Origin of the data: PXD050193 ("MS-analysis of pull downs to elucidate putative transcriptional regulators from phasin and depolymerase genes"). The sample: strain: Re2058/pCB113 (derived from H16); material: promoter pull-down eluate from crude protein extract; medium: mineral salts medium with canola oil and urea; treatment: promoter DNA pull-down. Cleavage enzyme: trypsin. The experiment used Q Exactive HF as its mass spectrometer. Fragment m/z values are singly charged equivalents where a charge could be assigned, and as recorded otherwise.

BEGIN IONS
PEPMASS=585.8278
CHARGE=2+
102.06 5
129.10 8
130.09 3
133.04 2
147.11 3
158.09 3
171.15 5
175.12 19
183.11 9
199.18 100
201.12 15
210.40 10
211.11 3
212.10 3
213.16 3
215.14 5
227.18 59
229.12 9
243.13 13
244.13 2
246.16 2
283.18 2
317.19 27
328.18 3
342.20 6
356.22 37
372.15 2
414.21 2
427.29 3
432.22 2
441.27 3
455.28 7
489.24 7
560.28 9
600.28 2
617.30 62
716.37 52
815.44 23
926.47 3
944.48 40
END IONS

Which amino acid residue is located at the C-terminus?
It is arginine (R).

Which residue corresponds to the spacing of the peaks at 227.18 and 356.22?
A difference of 129.04 is observed; it matches glutamate (E), residue mass 129.04.

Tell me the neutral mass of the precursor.
Result 1169.641 Da; calc: (m/z − 1.00728) × 2.

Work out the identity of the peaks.
* 175.12 = y1 +R
* 246.16 = y2 +A
* 317.19 = y3 +A
* 432.22 = y4 +D
* 489.24 = y5 +G
* 560.28 = y6 +A
* 617.30 = y7 +G
* 716.37 = y8 +V
* 815.44 = y9 +V
* 944.48 = y10 +E
* 227.18 = b2 +LI
* 356.22 = b3 +E
* 455.28 = b4 +V
* 158.09 = y1-NH3
* 414.21 = y4-H2O
* 600.28 = y7-NH3
* 926.47 = y10-H2O
* 199.18 = a2
* 427.29 = a4
* 201.12 = int. EV-CO
* 211.11 = int. EV-H2O
* 215.14 = int. IE-CO
* 229.12 = int. EV
* 243.13 = int. IE
* 328.18 = int. EVV
* 342.20 = int. IEV
* 441.27 = int. IEVV
* 102.06 = immonium E

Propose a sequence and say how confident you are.
- LIEVVGAGDAAR [99%]

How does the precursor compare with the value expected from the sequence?
Compared with the calculated m/z (585.8275), the error amounts to +0.5 ppm.

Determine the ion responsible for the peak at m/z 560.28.
The ion y6 accounts for m/z 560.28: the last 6 residues (AGDAAR), charge 1+.

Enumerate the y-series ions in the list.
y1, y2, y3, y4, y5, y6, y7, y8, y9 and y10.